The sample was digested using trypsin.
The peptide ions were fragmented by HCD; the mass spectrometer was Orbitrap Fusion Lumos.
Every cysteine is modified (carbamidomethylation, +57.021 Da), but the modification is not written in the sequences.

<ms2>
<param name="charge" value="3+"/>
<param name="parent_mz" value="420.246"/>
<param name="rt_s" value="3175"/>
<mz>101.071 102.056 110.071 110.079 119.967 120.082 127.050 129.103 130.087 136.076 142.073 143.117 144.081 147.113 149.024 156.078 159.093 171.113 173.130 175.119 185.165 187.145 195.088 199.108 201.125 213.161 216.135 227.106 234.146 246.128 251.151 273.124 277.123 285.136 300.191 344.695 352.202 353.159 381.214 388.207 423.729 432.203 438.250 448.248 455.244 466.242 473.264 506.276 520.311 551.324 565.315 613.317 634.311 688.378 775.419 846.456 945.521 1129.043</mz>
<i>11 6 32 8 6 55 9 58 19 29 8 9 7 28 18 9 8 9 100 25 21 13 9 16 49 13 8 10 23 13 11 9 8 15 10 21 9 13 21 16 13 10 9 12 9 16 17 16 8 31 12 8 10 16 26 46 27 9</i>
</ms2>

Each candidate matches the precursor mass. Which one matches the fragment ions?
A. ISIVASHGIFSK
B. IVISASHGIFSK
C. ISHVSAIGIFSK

The peptide is ISIVASHGIFSK (A).

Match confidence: 99%
Fragment matches:
  110.071 immonium H
  120.082 immonium F
  129.103 y1-H2O+
  130.087 y1-NH3+
  143.117 internal-VA-CO
  147.113 y1+
  171.113 internal-VA
  173.130 a2+
  185.165 internal-IV-CO
  195.088 internal-HG
  201.125 b2+
  213.161 internal-IV
  216.135 y2-H2O+
  234.146 y2+
  300.191 internal-SIV
  344.695 y6++
  353.159 internal-ASHG
  381.214 y3+
  388.207 y7++
  423.729 y8++
  455.244 internal-HGIF
  473.264 y9++
  551.324 y5+
  688.378 y6+
  775.419 y7+
  846.456 y8+
  945.521 y9+